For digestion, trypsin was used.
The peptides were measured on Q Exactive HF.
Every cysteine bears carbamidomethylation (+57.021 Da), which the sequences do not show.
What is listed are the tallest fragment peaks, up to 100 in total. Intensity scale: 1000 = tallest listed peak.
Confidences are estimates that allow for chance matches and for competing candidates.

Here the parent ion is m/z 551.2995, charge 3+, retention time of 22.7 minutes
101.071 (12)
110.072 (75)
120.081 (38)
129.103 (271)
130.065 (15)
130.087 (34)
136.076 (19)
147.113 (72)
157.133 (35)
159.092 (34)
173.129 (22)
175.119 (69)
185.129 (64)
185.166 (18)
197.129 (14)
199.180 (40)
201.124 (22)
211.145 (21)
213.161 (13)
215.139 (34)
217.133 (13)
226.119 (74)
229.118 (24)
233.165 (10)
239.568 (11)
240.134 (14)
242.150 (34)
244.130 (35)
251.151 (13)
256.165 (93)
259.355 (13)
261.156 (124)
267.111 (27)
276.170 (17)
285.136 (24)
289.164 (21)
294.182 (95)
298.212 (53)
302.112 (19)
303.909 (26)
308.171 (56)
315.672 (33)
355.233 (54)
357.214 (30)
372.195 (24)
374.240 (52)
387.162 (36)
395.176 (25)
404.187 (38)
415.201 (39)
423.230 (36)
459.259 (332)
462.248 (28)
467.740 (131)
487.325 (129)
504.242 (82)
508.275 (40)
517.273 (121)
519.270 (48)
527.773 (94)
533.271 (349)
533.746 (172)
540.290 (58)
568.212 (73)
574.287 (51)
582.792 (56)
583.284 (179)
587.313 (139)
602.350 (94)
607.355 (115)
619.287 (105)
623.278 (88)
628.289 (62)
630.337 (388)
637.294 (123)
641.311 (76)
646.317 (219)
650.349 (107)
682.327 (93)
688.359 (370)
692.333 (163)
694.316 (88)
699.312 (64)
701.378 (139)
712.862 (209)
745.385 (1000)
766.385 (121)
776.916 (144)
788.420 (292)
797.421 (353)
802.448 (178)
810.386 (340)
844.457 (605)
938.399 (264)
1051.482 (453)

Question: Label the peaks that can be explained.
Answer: {"101.071": "imm(Q)", "110.072": "imm(H)", "129.103": "y1-H2O", "130.087": "y1-NH3", "147.113": "y1", "159.092": "imm(W)", "211.145": "b2-NH3", "244.130": "y2-NH3", "261.156": "y2", "357.214": "b3", "374.240": "y3", "487.325": "y4", "527.773": "y8^2", "574.287": "b9-H2O^2", "582.792": "y9-H2O^2", "583.284": "b9^2", "602.350": "y5", "712.862": "y11^2", "776.916": "y12^2", "788.420": "y6"}

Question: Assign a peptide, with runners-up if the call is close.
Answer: VKEIQHEWDLLNK, secure

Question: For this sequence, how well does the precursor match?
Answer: Since the calculated m/z is 551.2983, the error works out to +2.2 ppm.

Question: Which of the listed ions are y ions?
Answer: y1, y2, y3, y4, y5, y6, y8, y11 and y12.

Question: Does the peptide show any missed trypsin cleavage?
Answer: Yes, 1: after K2.

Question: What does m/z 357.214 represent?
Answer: m/z 357.214 is b3: the first 3 residues (VKE), charge 1+.